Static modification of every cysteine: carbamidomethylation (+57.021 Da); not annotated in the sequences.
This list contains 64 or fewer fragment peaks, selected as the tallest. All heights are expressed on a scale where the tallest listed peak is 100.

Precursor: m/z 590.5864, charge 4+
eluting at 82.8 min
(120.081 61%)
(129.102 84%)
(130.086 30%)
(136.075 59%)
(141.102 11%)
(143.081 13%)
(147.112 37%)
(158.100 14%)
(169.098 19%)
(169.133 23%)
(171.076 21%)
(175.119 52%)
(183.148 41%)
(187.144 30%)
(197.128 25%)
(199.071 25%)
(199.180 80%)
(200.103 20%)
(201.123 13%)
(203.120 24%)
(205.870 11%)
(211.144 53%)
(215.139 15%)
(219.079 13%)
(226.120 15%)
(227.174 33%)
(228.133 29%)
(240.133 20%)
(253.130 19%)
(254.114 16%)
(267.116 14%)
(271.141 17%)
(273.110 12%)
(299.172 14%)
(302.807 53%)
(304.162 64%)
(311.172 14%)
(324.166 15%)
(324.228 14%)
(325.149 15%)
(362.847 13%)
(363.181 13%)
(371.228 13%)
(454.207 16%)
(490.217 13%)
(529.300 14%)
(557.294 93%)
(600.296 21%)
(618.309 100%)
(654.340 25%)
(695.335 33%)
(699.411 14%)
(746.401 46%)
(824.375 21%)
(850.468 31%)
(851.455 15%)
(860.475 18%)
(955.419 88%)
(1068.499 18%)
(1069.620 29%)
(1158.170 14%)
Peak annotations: y1 (147.112); y3 (363.181); y6 (618.309); y7 (746.401); y10 (1069.620); b3 (371.228); b5 (557.294); b6 (654.340); b8 (850.468); y1-H2O (129.102); y1-NH3 (130.086); y6-H2O (600.296); b2-H2O (240.133); a5 (529.300); int(QAA) (271.141); int(VQA) (299.172); int(AAAP) (311.172); int(PLI) (324.228)
First choice: KELDAPPVVQAAAPLIKPGTSEK
Probability: 90%
Other possibilities: none
Mass error: +0.3 ppm | Backbone bonds with an ion: 9 of 22 | Observed mass: 2358.316 Da
Probable second peptide in the scan: IIMEYLDER [z=2] - y1 (175.119); b2 (227.174); y2 (304.162); y5 (695.335); y6 (824.375); y7 (955.419); y8 (1068.499)

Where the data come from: The study's record names Candida albicans and Proteus mirabilis HI4320. Experimental condition: strain: HI4320; medium: KBM cell culture medium; treatment: none (unconditioned medium); time: 5 h. For digestion, trypsin was used. The mass spectrometer was Q Exactive HF.